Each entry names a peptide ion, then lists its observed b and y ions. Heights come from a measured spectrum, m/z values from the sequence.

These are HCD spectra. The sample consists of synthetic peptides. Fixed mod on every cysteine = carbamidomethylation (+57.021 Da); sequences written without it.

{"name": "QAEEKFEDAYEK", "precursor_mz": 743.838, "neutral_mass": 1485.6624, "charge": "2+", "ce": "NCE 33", "mass": [147.113, 200.103, 276.155, 329.146, 439.219, 458.188, 510.256, 515.248, 579.769, 586.283, 625.283, 644.291, 670.786, 679.809, 733.352, 754.325, 862.394, 901.394, 977.421, 1029.489, 1048.458, 1158.531, 1211.521, 1287.574, 1340.564, 1358.611], "RelativeIntensity": [73, 33, 58, 28, 36, 9, 74, 16, 11, 7, 39, 8, 5, 22, 4, 56, 4, 100, 7, 48, 7, 29, 4, 36, 6, 8], "annotation": ["y1", "b2", "y2", "b3", "y3", "b4", "y4", "y8++", "y9++", "b5", "y5", "y10++", "b11++", "y11++", "b6", "y6", "b7", "y7", "b8", "y8", "b9", "y9", "b10", "y10", "b11", "y11"]}

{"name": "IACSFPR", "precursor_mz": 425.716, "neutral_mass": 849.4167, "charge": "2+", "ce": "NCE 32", "mass": [175.119, 185.128, 272.172, 333.655, 345.159, 419.240, 506.272, 666.303, 737.340], "RelativeIntensity": [8, 18, 19, 9, 2, 16, 51, 100, 97], "annotation": ["y1", "b2", "y2", "y5++", "b3", "y3", "y4", "y5", "y6"]}

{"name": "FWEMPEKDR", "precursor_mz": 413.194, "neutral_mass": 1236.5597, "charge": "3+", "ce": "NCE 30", "mass": [175.119, 209.624, 290.146, 322.672, 334.155, 388.192, 418.241, 452.713, 463.198, 545.753, 547.283, 644.336, 775.377, 904.419], "RelativeIntensity": [7, 2, 4, 62, 15, 9, 17, 5, 14, 9, 20, 100, 30, 10], "annotation": ["y1", "y3++", "y2", "y5++", "b2", "y6++", "y3", "y7++", "b3", "y8++", "y4", "y5", "y6", "y7"]}

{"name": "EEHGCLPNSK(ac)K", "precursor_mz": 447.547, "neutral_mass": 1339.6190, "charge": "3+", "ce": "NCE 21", "mass": [147.113, 307.105, 308.177, 317.218, 363.647, 364.719, 396.151, 404.250, 412.174, 518.293, 541.774, 613.203, 615.346, 726.288], "RelativeIntensity": [1, 6, 82, 2, 9, 3, 1, 13, 4, 25, 1, 34, 100, 30], "annotation": ["y1", "b5++", "y5++", "y2", "b6++", "y6++", "b3", "y3", "b7++", "y4", "y9++", "b5", "y5", "b6"]}

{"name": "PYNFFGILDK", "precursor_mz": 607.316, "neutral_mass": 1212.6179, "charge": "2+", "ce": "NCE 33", "mass": [147.113, 261.123, 262.140, 375.166, 375.224, 488.308, 522.235, 545.329, 669.303, 692.398, 726.325, 839.466, 952.493, 953.509, 1116.572], "RelativeIntensity": [25, 57, 38, 51, 42, 9, 13, 41, 3, 47, 8, 41, 1, 100, 58], "annotation": ["y1", "b2", "y2", "b3", "y3", "y4", "b4", "y5", "b5", "y6", "b6", "y7", "b8", "y8", "y9"]}

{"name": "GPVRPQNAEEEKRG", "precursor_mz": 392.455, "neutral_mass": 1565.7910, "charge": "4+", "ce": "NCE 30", "mass": [155.081, 205.629, 232.140, 245.143, 254.156, 309.664, 360.235, 374.185, 409.704, 438.557, 471.580, 489.278, 503.930, 579.281, 618.321, 657.331, 747.363, 818.400], "RelativeIntensity": [30, 5, 13, 12, 7, 7, 34, 16, 15, 24, 100, 37, 13, 11, 67, 9, 37, 10], "annotation": ["b2", "b4++", "y2", "y4++", "b5++", "y5++", "y3", "y6++", "y7++", "y11+++", "y12+++", "y4", "y13+++", "y10++", "y5", "y11++", "y6", "y7"]}

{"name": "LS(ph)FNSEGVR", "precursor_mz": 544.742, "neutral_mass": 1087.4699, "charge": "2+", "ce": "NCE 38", "mass": [175.119, 274.187, 281.090, 331.209, 428.158, 460.251, 547.283, 661.326, 808.395], "RelativeIntensity": [57, 4, 9, 73, 14, 28, 84, 100, 38], "annotation": ["y1", "y2", "b2", "y3", "b3", "y4", "y5", "y6", "y7"]}

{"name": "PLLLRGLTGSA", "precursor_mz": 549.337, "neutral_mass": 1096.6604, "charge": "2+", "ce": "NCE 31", "mass": [177.087, 211.144, 234.108, 324.228, 661.363, 763.519, 774.447, 887.531, 921.588, 1000.615], "RelativeIntensity": [12, 35, 8, 16, 10, 11, 34, 100, 17, 52], "annotation": ["y2", "b2", "y3", "b3", "y7", "b7", "y8", "y9", "b9", "y10"]}

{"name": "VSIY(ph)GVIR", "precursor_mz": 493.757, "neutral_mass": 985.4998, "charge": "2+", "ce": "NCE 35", "mass": [175.119, 187.108, 288.203, 387.271, 400.707, 444.223, 444.293, 600.243, 687.323, 800.407, 887.439], "RelativeIntensity": [24, 11, 9, 3, 18, 5, 30, 1, 100, 36, 52], "annotation": ["y1", "b2", "y2", "y3", "y6++", "y7++", "y4", "b5", "y5", "y6", "y7"]}

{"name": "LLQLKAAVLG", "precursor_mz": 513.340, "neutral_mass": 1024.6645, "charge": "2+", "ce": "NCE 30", "mass": [189.123, 227.175, 288.192, 355.234, 369.747, 400.255, 419.281, 430.266, 456.797, 468.318, 558.361, 596.413, 667.450, 671.445, 738.487, 799.504, 837.556, 912.588], "RelativeIntensity": [90, 47, 3, 48, 7, 4, 7, 1, 3, 16, 17, 15, 8, 26, 47, 38, 100, 4], "annotation": ["y2", "b2", "y3", "b3", "b7++", "y8++", "b8++", "y5", "y9++", "b4", "y6", "b5", "b6", "y7", "b7", "y8", "b8", "y9"]}

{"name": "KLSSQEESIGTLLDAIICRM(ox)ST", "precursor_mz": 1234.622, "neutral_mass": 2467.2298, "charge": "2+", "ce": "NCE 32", "mass": [242.186, 329.218, 416.250, 510.234, 544.309, 670.265, 673.352, 783.349, 802.394, 889.426, 896.433, 967.470, 1002.510, 1059.532, 1082.497, 1131.577, 1160.579, 1195.581, 1466.734, 1501.774], "RelativeIntensity": [35, 39, 19, 38, 31, 83, 57, 75, 73, 45, 30, 100, 73, 17, 29, 21, 35, 23, 29, 20], "annotation": ["b2", "b3", "b4", "y4", "b5", "y5", "b6", "y6", "b7", "b8", "y7", "y8", "b9", "b10", "y9", "b20++", "b11", "y10", "y13", "b14"]}

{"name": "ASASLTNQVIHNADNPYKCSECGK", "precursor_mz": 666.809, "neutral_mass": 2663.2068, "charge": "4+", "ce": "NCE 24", "mass": [159.076, 317.146, 621.766, 631.286, 711.986, 745.669, 783.363, 812.374, 836.053, 840.349, 865.064, 896.891], "RelativeIntensity": [35, 6, 18, 6, 24, 88, 59, 100, 76, 12, 24, 12], "annotation": ["b2", "b4", "y10++", "y16+++", "y18+++", "y19+++", "y20+++", "y21+++", "y22+++", "y14++", "y23+++", "y15++"]}

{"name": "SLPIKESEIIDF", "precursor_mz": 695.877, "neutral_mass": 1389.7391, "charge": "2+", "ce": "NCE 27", "mass": [166.086, 201.123, 281.113, 298.176, 394.197, 411.260, 442.740, 499.282, 507.281, 595.819, 668.398, 755.430, 884.472, 980.494, 997.556, 1093.578, 1110.641, 1190.630, 1225.667], "RelativeIntensity": [33, 29, 100, 4, 13, 2, 3, 4, 2, 78, 3, 2, 18, 7, 33, 3, 20, 23, 9], "annotation": ["y1", "b2", "y2", "b3", "y3", "b4", "b8++", "b9++", "y4", "y10++", "b6", "b7", "b8", "y8", "b9", "y9", "b10", "y10", "b11"]}